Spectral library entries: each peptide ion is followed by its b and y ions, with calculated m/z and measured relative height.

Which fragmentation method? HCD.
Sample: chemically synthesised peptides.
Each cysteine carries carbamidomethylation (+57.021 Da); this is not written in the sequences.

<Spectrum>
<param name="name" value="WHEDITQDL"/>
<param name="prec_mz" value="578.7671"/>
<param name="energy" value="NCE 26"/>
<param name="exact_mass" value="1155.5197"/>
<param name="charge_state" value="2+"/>
<mz>132.10 247.13 324.15 375.19 391.68 453.19 455.71 476.24 513.22 568.22 681.30 782.35 910.41 1025.43</mz>
<abundance>52 91 17 15 14 10 5 14 26 20 100 55 73 70</abundance>
<ion>"y1" "y2" "b2" "y3" "b6^2+" "b3" "b7^2+" "y4" "b8^2+" "b4" "b5" "b6" "b7" "b8"</ion>
</Spectrum>

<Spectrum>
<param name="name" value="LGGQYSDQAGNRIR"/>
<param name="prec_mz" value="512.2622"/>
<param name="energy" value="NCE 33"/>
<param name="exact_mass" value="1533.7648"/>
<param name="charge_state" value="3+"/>
<mz>171.11 175.12 228.13 356.19 407.74 465.25 508.77 519.26 590.30 606.29 654.33 682.84 711.35</mz>
<abundance>15 13 5 3 20 4 29 2 51 4 8 40 100</abundance>
<ion>"b2" "y1" "b3" "b4" "y7^2+" "y8^2+" "y9^2+" "b5" "y10^2+" "b6" "y11^2+" "y12^2+" "y13^2+"</ion>
</Spectrum>

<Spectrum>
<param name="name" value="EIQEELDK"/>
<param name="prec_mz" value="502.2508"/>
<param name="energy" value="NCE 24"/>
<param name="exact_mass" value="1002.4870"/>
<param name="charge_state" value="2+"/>
<mz>147.11 243.13 262.14 371.19 375.22 381.19 504.27 633.31 761.37</mz>
<abundance>25 16 31 2 33 38 43 100 88</abundance>
<ion>"y1" "b2" "y2" "b3" "y3" "y6^2+" "y4" "y5" "y6"</ion>
</Spectrum>

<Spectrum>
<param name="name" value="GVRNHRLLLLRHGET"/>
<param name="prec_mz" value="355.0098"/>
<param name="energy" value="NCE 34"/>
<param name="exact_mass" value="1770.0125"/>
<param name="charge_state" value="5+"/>
<mz>120.07 157.10 240.81 278.50 282.65 313.20 316.19 360.70 391.58 403.25 417.25 427.24 443.62 473.79 489.30 508.31 530.33 564.30 586.87 664.92</mz>
<abundance>99 10 16 9 9 25 9 71 13 14 40 15 100 82 26 15 65 12 55 21</abundance>
<ion>"y1" "b2" "b6^3+" "b7^3+" "b5^2+" "b3" "b8^3+" "b6^2+" "b10^3+" "y10^3+" "b7^2+" "b4" "b11^3+" "b8^2+" "b12^3+" "b13^3+" "b9^2+" "b5" "b10^2+" "b11^2+"</ion>
</Spectrum>

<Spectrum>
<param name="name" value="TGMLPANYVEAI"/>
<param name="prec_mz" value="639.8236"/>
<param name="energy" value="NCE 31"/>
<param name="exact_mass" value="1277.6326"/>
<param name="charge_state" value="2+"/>
<mz>132.10 159.08 203.14 290.12 332.18 403.20 500.25 685.33 848.40 876.45 947.47 1076.51</mz>
<abundance>96 11 79 100 9 23 11 20 41 19 17 21</abundance>
<ion>"y1" "b2" "y2" "b3" "y3" "b4" "b5" "b7" "b8" "y8" "b9" "b10"</ion>
</Spectrum>

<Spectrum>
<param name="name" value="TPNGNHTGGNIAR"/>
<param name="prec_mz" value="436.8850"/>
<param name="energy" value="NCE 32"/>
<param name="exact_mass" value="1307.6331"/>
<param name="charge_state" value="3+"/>
<mz>175.12 199.11 246.16 311.14 344.69 359.24 413.22 484.22 498.75 530.30 555.77 587.33 604.30 621.27 688.37 825.43</mz>
<abundance>71 50 40 46 7 100 24 13 22 15 48 94 19 11 62 8</abundance>
<ion>"y1" "b2" "y2" "b6^2+" "y7^2+" "y3" "y8^2+" "b5" "y10^2+" "y5" "y11^2+" "y6" "y12^2+" "b6" "y7" "y8"</ion>
</Spectrum>

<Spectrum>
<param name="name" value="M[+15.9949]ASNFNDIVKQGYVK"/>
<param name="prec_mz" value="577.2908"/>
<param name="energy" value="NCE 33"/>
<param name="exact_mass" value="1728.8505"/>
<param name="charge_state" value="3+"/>
<mz>147.11 219.08 246.18 306.11 361.71 409.24 411.25 420.15 466.27 467.79 525.30 567.22 582.32 594.32 655.86 712.88 722.42 756.40 791.91 796.29 821.49 1049.60 1163.64 1310.71</mz>
<abundance>100 76 40 8 24 7 23 6 48 19 22 9 40 69 53 32 95 65 26 13 92 25 22 5</abundance>
<ion>"y1" "b2" "y2" "b3" "y6^2+" "y3" "y7^2+" "b4" "y4" "y8^2+" "y9^2+" "b5" "y10^2+" "y5" "y11^2+" "y12^2+" "y6" "y13^2+" "y14^2+" "b7" "y7" "y9" "y10" "y11"</ion>
</Spectrum>

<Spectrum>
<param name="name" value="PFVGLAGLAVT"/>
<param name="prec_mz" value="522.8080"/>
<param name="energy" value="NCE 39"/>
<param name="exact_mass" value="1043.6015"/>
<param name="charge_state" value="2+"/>
<mz>120.07 219.13 245.13 344.20 401.22 514.30 585.34 642.36 755.45 826.48</mz>
<abundance>76 26 64 34 37 33 30 100 32 11</abundance>
<ion>"y1" "y2" "b2" "b3" "b4" "b5" "b6" "b7" "b8" "b9"</ion>
</Spectrum>

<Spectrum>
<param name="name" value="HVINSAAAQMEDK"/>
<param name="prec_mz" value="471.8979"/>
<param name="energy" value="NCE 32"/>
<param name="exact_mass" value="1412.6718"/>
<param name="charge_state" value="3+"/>
<mz>147.11 237.13 262.14 276.15 311.67 350.22 391.18 464.26 522.22 551.29 622.33 650.28 693.37 721.32 792.36</mz>
<abundance>96 74 41 36 12 31 28 40 68 100 39 29 35 62 83</abundance>
<ion>"y1" "b2" "y2" "b5^2+" "b6^2+" "b3" "y3" "b4" "y4" "b5" "b6" "y5" "b7" "y6" "y7"</ion>
</Spectrum>